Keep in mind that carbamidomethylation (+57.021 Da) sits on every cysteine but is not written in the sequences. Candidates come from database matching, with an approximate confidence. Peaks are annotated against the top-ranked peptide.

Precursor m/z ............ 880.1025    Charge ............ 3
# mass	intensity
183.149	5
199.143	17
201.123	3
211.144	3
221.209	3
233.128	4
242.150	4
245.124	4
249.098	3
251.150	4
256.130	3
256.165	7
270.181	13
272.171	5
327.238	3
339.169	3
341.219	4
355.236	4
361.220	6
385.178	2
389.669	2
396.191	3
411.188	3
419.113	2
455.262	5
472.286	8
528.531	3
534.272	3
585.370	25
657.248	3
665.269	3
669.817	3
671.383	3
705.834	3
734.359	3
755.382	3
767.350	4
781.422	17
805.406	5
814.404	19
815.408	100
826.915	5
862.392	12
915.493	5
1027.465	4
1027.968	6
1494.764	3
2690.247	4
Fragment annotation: 472.29 y4, 585.37 y5, 915.49 y9, 199.14 b2, 270.18 b3, 341.22 b4, 805.41 b8, 669.82 b13++, 862.39 b17++, 1027.47 b21++, 245.12 y2-NH3, 455.26 y4-NH3, 242.15 VAA internal, 256.17 AAL internal, 355.24 VAAL internal, 1027.97 b21++ 13C
Possible identities:
#1 VVAALLEAGHQPNQAADTGGDIPLSR plus a calcium ion in place of two protons (+37.947 Da), site not determined [40%]

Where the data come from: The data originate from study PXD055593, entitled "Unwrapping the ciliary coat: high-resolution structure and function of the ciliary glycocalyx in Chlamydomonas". Organism(s): Chlamydomonas reinhardtii. Sample details: strain: M32; genotype: wild type; material: isolated cilia. Proteins were cut into peptides with trypsin. Acquired on Q Exactive HF with HCD.